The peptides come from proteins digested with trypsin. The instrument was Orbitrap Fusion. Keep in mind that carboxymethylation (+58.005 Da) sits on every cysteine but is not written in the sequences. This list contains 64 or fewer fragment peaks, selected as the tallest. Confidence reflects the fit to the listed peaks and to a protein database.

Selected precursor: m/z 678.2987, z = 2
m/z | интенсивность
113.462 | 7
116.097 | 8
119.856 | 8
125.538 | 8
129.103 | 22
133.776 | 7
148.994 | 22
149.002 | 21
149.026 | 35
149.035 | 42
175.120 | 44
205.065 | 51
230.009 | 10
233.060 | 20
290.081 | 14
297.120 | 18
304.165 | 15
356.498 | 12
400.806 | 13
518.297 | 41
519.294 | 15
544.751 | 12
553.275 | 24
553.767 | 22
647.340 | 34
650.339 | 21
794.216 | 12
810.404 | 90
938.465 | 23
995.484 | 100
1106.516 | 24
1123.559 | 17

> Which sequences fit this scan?
ACQGQYETIER
Chance of being right: 99%
Runners-up: none found

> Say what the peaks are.
175.12 [y_1], 205.07 [a_2], 233.06 [b_2], 290.08 [int CQ], 304.17 [y_2], 518.30 [y_4], 553.28 [y_9-H2O^2], 553.77 [y_9-NH3^2], 647.34 [y_5], 810.40 [y_6], 938.47 [y_7], 995.48 [y_8], 1106.52 [y_9-NH3]

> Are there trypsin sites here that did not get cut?
None were missed.